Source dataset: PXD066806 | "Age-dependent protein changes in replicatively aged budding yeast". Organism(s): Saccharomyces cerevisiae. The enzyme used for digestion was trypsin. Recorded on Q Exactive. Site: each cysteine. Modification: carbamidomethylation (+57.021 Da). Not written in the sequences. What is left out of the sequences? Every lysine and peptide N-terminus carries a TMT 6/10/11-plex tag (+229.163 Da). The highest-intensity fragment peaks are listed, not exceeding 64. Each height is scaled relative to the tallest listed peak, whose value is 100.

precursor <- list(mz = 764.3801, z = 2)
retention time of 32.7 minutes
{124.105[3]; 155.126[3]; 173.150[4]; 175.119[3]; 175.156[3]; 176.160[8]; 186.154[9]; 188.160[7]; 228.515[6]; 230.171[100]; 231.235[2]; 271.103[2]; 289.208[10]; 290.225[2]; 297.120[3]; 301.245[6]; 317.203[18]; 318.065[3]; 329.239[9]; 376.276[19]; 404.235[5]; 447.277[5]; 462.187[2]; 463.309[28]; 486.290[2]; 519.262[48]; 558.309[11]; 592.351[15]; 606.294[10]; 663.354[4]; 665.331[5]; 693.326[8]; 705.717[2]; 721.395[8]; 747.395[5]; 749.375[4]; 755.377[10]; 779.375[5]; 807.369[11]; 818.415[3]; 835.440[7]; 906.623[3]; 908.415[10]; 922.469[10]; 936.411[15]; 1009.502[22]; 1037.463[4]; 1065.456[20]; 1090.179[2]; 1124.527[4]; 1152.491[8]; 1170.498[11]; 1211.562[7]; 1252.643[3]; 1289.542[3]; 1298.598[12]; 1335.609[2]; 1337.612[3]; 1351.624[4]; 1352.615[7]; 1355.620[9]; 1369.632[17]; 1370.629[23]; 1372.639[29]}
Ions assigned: {"intact tag": 230.17, "b3": 519.26, "y2": 463.31, "y7": 1009.50, "b8": 1065.46, "y1": 376.28, "b1": 317.20, "b7": 936.41, "y3": 592.35, "b6": 807.37, "a7": 908.42, "precursor-18^2": 755.38, "y6": 922.47, "b4": 606.29, "a1": 289.21, "b9": 1152.49, "y4": 721.40, "b5": 693.33, "y5": 835.44, "y9": 1211.56, "b2": 404.24, "a5": 665.33, "a6": 779.38, "a8": 1037.46, "y8": 1124.53, "y5-17": 818.42}
Candidates, best first:
- SSDSSNEESK | very high
PTMs: only the fixed ones
Elemental formula: C55[13C]8H104N14[15N]2O27
Calculated monoisotopic mass: 1526.7466 Da
Precursor error: -0.6 ppm
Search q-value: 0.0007
Protein match: Protein DOP1 (DOP1, Q03921)
Protein positions: 1091-1100
Taxon: Saccharomyces cerevisiae
Neutral mass: 1526.746 Da
Termini: one end was not made by the enzyme